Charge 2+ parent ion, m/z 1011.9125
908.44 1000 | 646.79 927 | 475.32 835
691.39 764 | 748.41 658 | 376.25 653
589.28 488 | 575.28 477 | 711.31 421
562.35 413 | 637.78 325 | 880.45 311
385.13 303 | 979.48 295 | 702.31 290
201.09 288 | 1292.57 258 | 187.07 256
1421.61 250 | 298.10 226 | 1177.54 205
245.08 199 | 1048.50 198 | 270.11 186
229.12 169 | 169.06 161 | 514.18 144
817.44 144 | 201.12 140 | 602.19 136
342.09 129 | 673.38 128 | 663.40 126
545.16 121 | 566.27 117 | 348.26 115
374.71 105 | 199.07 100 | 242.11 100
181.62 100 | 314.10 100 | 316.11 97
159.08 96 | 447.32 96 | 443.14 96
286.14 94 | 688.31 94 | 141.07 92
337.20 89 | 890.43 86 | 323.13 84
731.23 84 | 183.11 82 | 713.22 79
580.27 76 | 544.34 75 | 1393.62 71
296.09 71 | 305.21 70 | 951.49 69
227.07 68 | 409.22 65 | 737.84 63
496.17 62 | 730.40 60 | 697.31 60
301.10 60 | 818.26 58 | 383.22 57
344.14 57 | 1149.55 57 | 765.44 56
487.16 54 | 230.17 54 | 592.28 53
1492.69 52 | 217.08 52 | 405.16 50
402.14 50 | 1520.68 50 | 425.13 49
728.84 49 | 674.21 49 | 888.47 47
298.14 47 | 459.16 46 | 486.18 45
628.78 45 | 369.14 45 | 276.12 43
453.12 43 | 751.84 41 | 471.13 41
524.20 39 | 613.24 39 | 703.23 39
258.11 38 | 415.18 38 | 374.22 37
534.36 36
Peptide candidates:
#1 [TMTpro]-AVSEGC[Carbamidomethyl]AS[Phospho]EDEVEGEA (confidence 0.99)
Calculated mass: 2021.8098 Da
Error: +0.3 ppm
Share of listed intensity explained: 56%
Bonds covered: 9 of 15
From protein: TBC1 domain family member 2A (TBC1D2, Q9BYX2)
Residues: 913-928
Ion assignments: 159.08 -> int(EG-CO), 169.06 -> int(EG-H2O), 187.07 -> int(EG), 199.07 -> int(SE-H2O), 201.09 -> y2-H2O, 201.12 -> int(EV-CO), 217.08 -> int(SE), 227.07 -> int(ED-H2O), 229.12 -> int(EV), 245.08 -> int(ED), 258.11 -> y3-H2O, 276.12 -> y3, 286.14 -> int(VEG), 298.10 -> int(EGE-H2O), 305.21 -> tag ion, 316.11 -> int(EGE), 344.14 -> int(DEV), 348.26 -> a1, 376.25 -> b1, 405.16 -> y4, 415.18 -> int(EVEG), 447.32 -> a2, 475.32 -> b2, 534.36 -> a3, 544.34 -> b3-H2O, 562.35 -> b3, 663.40 -> a4, 673.38 -> b4-H2O, 691.39 -> b4, 730.40 -> b5-H2O, 748.41 -> b5, 880.45 -> a6, 890.43 -> b6-H2O, 908.44 -> b6, 951.49 -> a7, 979.48 -> b7, 1048.50 -> b8-H3PO4, 1177.54 -> b9-H3PO4, 1292.57 -> b10-H3PO4, 1421.61 -> b11-H3PO4, 1520.68 -> b12-H3PO4

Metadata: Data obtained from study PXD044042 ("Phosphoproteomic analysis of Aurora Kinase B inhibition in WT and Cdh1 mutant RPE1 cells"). The sample was taken from Homo sapiens. The sample: strain: RPE1; material: cells; tmt mix: wild type and Cdh1 mutant, barasertib and untreated. Digestion: trypsin. Instrument: Orbitrap Eclipse; fragmentation: HCD.